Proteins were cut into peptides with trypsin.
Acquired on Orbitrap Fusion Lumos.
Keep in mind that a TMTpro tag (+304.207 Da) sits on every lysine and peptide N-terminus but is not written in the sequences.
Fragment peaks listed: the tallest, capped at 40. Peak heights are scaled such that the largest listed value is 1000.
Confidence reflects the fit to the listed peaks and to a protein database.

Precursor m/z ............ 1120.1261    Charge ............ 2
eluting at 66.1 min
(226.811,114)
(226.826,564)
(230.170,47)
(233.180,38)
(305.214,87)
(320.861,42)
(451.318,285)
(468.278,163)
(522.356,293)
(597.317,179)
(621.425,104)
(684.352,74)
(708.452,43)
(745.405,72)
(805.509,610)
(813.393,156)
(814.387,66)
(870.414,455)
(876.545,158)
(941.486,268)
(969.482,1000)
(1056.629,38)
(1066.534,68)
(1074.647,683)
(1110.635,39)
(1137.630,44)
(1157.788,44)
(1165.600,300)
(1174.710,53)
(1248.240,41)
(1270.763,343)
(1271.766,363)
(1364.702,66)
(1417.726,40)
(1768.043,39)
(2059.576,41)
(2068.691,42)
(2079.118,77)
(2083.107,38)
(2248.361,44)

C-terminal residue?
Residue: lysine (K).

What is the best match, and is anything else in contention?
YESEGVPVPTAPSVAK (very strong)

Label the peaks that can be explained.
b6 (969.482), y8 (1074.647), y5 (805.509), b5 (870.414), y10+i (1271.766), y10 (1270.763), b8 (1165.600), y2 (522.356), y1 (451.318), a6 (941.486), b2 (597.317), b1 (468.278), y6 (876.545), b4 (813.393), y3 (621.425), whole tag (305.214), b3 (684.352), b7 (1066.534), y4 (708.452), y8-H2O (1056.629)

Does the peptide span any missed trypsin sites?
It has none.

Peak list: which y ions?
y1, y2, y3, y4, y5, y6, y8 and y10.